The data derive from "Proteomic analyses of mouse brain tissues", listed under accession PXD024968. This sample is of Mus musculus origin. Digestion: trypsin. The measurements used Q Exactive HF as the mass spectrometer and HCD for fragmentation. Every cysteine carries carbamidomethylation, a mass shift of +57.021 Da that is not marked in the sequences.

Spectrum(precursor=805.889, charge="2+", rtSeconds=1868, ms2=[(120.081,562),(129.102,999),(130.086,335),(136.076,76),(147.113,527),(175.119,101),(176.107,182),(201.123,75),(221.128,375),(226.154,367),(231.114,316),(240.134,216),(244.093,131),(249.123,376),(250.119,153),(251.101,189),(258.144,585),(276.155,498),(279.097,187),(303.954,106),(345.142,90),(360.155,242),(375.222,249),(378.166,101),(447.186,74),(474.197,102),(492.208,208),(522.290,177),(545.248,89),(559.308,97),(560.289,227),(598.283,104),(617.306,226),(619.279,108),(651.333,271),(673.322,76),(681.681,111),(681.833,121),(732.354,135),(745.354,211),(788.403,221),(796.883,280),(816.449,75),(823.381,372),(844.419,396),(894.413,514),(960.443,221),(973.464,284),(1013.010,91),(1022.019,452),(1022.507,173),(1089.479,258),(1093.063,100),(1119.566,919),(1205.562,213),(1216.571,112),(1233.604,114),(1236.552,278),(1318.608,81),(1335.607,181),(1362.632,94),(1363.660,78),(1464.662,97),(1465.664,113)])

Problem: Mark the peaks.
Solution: 147.11 = y1+ +K | 276.16 = y2+ +E | 375.22 = y3+ +V | 522.29 = y4+ +F | 651.33 = y5+ +E | 823.38 = y7+ +GD | 894.41 = y8+ +A | 1022.51 = y9+ +K | 1119.57 = y10+ +P | 560.29 = y10++ | 1233.60 = y11+ +N | 617.31 = y11++ | 1362.63 = y12+ +E | 681.83 = y12++ | 732.35 = y13++ +T | 249.12 = b2+ +FT | 378.17 = b3+ +E | 492.21 = b4+ +N | 788.40 = b7+ +PKA | 960.44 = b9+ +GD | 1089.48 = b10+ +E | 545.25 = b10++ | 1236.55 = b11+ +F | 1335.61 = b12+ +V | 1464.66 = b13+ +E | 129.10 = y1-H2O+ | 130.09 = y1-NH3+ | 258.14 = y2-H2O+ | 1216.57 = y11-NH3+ | 673.32 = y12-NH3++ | 231.11 = b2-H2O+ | 360.16 = b3-H2O+ | 474.20 = b4-H2O+ | 1318.61 = b12-NH3+ | 221.13 = a2+ | 796.88 = prec-H2O++ | 226.15 = int PK | 244.09 = int EN | 345.14 = int TEN | 598.28 = int PKAGDE | 120.08 = immonium F | 1465.66 = b13+ 13C

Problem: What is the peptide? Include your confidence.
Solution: FTENPKAGDEFVEK
Posterior probability: 99%